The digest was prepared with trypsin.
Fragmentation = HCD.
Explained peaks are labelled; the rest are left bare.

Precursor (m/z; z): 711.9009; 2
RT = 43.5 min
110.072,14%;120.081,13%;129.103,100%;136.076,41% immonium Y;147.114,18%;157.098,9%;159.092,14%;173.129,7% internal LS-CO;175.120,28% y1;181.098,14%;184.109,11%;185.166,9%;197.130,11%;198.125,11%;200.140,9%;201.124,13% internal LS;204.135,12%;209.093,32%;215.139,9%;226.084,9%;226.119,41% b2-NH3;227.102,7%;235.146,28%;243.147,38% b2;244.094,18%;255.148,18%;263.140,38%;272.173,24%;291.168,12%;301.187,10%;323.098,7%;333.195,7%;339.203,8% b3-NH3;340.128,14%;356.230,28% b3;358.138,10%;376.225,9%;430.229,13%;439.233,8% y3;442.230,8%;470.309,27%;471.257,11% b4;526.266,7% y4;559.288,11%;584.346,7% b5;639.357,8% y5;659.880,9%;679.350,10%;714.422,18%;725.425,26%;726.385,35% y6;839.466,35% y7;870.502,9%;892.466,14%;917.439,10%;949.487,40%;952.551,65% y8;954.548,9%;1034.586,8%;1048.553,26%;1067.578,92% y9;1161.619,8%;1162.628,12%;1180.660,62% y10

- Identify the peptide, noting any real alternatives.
  NKIDILSLSYTR
Chance of being right: 99%

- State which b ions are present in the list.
  b2, b3, b4 and b5.

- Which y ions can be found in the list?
  y1, y3, y4, y5, y6, y7, y8, y9 and y10.

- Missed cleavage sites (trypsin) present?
  Missed cleavage count: 1; located after K2.